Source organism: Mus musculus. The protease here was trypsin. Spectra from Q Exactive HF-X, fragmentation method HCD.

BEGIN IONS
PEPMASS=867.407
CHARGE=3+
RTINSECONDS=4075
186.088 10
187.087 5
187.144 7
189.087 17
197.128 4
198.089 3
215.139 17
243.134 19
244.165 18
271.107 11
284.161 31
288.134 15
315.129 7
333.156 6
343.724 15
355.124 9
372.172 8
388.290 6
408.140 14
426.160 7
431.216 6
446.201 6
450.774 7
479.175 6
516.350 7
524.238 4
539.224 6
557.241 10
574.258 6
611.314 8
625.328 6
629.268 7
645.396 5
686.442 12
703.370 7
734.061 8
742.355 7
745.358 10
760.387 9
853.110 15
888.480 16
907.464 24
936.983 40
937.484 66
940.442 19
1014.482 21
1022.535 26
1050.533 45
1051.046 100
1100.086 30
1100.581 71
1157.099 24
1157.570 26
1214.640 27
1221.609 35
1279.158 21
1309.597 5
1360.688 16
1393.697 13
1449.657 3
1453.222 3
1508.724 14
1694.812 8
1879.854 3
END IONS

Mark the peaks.
b2 (288.134); y3 (388.290); b4 (446.201); y4 (516.350); b5-NH3 (557.241); b5 (574.258); y10++ (611.314); y5 (645.396); y7 (888.480); y16++ (940.442); y10 (1221.609); y12 (1393.697); y13 (1508.724); y14 (1694.812); y16 (1879.854)

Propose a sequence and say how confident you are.
1) WTGTQFGQWDTAGFENEEQKLK, 0.99

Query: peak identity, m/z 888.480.
Identity of m/z 888.480: y7 - the last 7 residues (NEEQKLK), charge 1+.